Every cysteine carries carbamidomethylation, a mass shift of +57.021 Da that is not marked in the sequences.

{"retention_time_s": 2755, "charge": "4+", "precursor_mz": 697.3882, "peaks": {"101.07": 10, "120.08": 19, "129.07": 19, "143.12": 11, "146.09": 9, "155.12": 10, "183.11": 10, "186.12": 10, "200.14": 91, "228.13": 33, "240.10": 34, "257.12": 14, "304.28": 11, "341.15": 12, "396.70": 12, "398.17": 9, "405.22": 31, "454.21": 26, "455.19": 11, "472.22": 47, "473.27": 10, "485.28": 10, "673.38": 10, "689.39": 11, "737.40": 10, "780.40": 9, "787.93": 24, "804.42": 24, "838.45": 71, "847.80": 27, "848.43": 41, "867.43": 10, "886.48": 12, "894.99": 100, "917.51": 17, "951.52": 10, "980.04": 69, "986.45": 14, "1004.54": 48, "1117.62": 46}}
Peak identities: [(689.39, "y6+"), (804.42, "y7+ +D"), (917.51, "y8+ +I"), (1004.54, "y9+ +S"), (1117.62, "y10+ +L"), (737.40, "y13++ +ENI"), (787.93, "y14++ +T"), (838.45, "y15++ +T"), (894.99, "y16++ +L"), (951.52, "y17++ +I"), (980.04, "y18++ +G"), (886.48, "y16-NH3++"), (129.07, "a1+"), (186.12, "GK internal"), (200.14, "NL-CO internal"), (228.13, "NL internal")]
Sequence: [+42.0106]-NMGKNLKGILTTENILSIDNSVNKK
Probability: 0.90
Modifications: acetylation on the N-terminus
Elemental formula: C119H208N34O40S
Protein match: Zinc finger protein 770 (ZNF770, Q6IQ21)
Position in protein: 414-438
Organism: Homo sapiens
Stretches of unproven order: N1-K7, E13-I15, N20-K25

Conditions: organism=Homo sapiens. Sample details: strain: U2OS; material: cells; method: Q Exactive HF; fraction: F5. For these spectra the fragmentation method was HCD.